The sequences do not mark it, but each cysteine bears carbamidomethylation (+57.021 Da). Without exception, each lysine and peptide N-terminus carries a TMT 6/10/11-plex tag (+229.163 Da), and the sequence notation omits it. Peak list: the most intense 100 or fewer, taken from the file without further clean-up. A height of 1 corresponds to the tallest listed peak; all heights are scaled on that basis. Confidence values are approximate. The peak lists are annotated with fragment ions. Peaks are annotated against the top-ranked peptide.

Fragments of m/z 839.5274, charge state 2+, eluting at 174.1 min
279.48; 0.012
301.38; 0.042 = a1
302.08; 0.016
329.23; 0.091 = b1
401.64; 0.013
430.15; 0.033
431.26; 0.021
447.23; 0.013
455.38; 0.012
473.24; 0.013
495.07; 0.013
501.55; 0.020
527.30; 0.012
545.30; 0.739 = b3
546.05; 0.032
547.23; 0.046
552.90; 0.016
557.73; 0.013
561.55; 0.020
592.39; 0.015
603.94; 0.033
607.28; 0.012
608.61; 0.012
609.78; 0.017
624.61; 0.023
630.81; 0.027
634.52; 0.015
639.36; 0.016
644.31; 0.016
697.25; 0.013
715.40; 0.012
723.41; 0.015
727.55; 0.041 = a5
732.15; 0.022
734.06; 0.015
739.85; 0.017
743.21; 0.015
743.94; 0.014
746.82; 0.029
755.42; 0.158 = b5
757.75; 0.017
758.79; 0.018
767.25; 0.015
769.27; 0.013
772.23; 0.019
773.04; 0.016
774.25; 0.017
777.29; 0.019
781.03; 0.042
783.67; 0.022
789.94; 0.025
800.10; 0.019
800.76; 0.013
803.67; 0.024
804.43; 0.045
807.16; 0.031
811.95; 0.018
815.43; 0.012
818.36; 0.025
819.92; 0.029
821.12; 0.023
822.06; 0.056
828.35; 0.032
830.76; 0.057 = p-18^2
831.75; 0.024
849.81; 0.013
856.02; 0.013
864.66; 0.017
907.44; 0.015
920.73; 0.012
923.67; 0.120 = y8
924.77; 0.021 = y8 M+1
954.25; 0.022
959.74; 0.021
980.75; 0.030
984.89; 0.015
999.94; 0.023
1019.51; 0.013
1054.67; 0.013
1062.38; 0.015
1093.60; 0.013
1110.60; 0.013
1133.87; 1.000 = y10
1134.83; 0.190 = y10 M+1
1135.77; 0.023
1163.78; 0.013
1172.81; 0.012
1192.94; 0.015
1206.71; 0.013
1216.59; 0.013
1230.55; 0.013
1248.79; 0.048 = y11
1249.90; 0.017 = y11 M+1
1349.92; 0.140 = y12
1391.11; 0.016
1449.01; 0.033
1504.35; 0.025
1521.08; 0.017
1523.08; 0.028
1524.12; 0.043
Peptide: VTDPLPQLLALLR
Confidence: 0.99
Modified residues: only the fixed ones
Precursor mass error: +0.6 ppm
Matched intensity: 61%
Backbone bonds with an ion: 4 of 12
Taxon: Paratrimastix pyriformis
Order not shown by the fragments: P4-L5, P6-R13

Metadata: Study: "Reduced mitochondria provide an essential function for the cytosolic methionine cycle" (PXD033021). Organism(s): Paratrimastix pyriformis. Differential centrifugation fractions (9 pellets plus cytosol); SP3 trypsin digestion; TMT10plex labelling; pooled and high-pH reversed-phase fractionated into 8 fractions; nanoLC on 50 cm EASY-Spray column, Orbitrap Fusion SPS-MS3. Experimental condition: material: cells; tmt channels: differential centrifugation subcellular fractions (LOPIT). Proteolysis was carried out with trypsin. Spectra were acquired by CID fragmentation; the instrument was Orbitrap Fusion. Fragment masses are of low resolution, good to about 0.5 m/z.